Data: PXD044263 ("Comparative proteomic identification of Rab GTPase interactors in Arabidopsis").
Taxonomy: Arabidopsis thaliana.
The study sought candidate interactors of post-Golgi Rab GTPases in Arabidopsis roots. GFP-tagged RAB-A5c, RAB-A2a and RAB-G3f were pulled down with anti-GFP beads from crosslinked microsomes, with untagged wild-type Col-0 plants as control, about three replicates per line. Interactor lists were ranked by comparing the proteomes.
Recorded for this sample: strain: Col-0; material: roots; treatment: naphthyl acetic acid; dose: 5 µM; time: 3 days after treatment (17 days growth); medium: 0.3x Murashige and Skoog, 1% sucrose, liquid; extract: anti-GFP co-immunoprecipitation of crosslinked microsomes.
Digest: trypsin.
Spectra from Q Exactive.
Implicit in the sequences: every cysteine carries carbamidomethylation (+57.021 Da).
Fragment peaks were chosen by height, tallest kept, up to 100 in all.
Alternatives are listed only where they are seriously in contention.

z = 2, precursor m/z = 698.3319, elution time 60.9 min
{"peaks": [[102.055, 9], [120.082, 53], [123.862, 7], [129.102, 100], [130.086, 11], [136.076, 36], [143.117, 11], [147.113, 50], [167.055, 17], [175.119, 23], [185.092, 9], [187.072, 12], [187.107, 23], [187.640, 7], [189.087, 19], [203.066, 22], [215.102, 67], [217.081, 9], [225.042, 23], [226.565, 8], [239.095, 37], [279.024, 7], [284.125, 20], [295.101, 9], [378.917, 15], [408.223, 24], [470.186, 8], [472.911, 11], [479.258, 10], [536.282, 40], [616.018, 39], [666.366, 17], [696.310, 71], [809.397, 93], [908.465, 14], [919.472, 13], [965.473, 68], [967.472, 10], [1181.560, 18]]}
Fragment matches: 147.113 y1 | 408.223 y3 | 479.258 y4 | 536.282 y5 | 696.310 y6 | 809.397 y7 | 908.465 y8 | 1181.560 y11 | 215.102 b2 | 129.102 y1-18 | 130.086 y1-17 | 284.125 b3-18 | 470.186 b5-18 | 187.107 a2 | 187.072 EG internal | 189.087 SE-28 internal | 203.066 DS internal | 217.081 SE internal | 102.055 Imm-E | 120.082 Imm-F
Proposed sequence: VDSEGVLCGANFK
Reliability: almost certain
Molecular formula: C59H94N16O21S
Theoretical neutral mass: 1394.6500 Da
Error: -0.6 ppm
Measured neutral mass: 1394.649 Da